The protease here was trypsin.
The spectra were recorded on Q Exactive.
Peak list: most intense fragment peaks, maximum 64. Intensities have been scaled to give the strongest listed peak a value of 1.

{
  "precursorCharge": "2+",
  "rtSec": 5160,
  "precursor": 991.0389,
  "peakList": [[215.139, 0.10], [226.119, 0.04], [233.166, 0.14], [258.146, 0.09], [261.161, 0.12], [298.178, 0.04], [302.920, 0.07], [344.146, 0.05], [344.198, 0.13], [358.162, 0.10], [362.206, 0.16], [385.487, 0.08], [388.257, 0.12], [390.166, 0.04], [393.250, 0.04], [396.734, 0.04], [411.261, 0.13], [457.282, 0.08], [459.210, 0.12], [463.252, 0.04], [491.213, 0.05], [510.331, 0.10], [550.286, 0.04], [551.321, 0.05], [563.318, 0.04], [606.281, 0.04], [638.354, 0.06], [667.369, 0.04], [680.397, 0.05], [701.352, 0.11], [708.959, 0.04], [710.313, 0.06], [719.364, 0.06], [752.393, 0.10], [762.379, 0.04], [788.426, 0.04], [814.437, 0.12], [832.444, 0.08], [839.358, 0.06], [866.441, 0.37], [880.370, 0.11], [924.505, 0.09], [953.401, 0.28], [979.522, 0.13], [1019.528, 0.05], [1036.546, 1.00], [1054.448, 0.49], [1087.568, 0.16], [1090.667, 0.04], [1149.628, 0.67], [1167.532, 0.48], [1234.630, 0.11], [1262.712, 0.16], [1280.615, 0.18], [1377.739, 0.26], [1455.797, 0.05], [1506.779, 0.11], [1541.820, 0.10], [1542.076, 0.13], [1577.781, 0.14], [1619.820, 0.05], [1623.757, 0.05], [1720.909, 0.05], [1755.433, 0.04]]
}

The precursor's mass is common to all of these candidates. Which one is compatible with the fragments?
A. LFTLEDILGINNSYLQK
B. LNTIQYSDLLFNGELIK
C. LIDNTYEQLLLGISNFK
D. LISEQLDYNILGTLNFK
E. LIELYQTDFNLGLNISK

LFTLEDILGINNSYLQK, labeled A.

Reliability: 0.99
Labelled peaks: 388.257 y3, 551.321 y4, 638.354 y5, 752.393 y6, 866.441 y7, 979.522 y8, 1036.546 y9, 1149.628 y10, 1262.712 y11, 1377.739 y12, 1506.779 y13, 1720.909 y15, 261.161 b2, 362.206 b3, 719.364 b6, 832.444 b7, 258.146 y2-17, 1019.528 y9-17, 344.198 b3-18, 457.282 b4-18, 701.352 b6-18, 814.437 b7-18, 233.166 a2, 215.139 internal TL, 358.162 internal LED, 459.210 internal TLED